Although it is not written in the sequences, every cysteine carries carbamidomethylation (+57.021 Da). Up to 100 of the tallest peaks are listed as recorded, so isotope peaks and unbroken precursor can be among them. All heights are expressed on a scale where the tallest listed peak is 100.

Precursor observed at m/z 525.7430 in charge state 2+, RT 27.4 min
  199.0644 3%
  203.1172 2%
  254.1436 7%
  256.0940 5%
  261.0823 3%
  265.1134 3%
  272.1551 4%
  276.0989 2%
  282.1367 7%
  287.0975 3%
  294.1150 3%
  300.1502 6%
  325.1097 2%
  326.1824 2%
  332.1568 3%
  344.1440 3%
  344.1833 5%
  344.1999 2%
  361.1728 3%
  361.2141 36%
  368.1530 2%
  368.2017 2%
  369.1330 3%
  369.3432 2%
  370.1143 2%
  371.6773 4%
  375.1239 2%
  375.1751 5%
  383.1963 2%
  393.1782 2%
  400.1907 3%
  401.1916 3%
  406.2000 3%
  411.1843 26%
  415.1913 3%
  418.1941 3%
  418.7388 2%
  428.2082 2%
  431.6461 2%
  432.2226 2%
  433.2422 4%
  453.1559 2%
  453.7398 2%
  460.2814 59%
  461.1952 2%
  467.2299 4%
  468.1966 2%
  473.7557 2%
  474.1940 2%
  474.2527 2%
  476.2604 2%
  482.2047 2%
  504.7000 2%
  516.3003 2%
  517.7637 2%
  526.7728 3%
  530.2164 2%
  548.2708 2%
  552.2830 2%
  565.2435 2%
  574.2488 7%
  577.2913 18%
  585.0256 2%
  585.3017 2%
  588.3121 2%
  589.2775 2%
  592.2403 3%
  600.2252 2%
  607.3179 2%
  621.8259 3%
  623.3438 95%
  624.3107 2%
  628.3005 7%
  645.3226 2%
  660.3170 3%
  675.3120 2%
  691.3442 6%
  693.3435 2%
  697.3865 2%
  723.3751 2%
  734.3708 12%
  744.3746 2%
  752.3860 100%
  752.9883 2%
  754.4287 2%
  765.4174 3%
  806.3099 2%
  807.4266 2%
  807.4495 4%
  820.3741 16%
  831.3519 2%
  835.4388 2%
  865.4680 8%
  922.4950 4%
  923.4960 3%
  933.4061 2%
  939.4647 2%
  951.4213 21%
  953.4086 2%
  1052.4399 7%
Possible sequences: {"VMENPFEGK": 0.90}
Elemental formula: C46H71N11O15S
Theoretical neutral mass: 1049.4852 Da
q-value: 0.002
Precursor neutral mass: 1049.471 Da
Residues the ladder does not order: P5-K9
Peak identities:
* 577.2913 = y5
* 691.3442 = y6
* 820.3741 = y7
* 951.4213 = y8
* 474.1940 = b4
* 933.4061 = y8-H2O
* 203.1172 = a2
* 332.1568 = a3
Probably mixed in: EGIEYVSVR [z=2] - b3 300.1502, y3 361.2141, y4 460.2814, y5 623.3438, y6 752.3860, y7 865.4680, y8 922.4950

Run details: The protease here was trypsin.